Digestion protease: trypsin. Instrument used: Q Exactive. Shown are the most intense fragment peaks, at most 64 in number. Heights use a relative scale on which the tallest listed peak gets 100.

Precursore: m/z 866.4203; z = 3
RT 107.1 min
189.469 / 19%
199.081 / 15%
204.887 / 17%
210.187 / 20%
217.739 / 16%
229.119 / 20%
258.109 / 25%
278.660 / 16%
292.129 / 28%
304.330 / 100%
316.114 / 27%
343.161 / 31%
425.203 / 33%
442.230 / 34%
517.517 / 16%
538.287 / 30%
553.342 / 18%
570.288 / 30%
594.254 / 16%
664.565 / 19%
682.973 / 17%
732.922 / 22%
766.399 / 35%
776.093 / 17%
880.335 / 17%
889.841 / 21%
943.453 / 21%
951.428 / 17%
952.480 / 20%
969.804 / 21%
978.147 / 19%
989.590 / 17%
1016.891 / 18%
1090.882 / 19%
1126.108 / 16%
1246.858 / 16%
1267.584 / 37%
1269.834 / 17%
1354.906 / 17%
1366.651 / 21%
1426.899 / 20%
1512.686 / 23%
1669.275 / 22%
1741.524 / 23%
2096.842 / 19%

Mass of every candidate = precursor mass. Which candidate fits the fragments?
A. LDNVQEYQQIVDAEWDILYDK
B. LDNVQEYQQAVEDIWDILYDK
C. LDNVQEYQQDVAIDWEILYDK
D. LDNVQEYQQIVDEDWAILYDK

Candidate A, LDNVQEYQQIVDAEWDILYDK. Matches among the b and y ions: 10 for A, 8 for B, 6 for C and 8 for D.

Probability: 99%
Peak annotations: 425.203 [y3]; 538.287 [y4]; 766.399 [y6]; 952.480 [y7]; 1267.584 [y10]; 1366.651 [y11]; 229.119 [b2]; 343.161 [b3]; 442.230 [b4]; 570.288 [b5]; 316.114 [int(DAE)]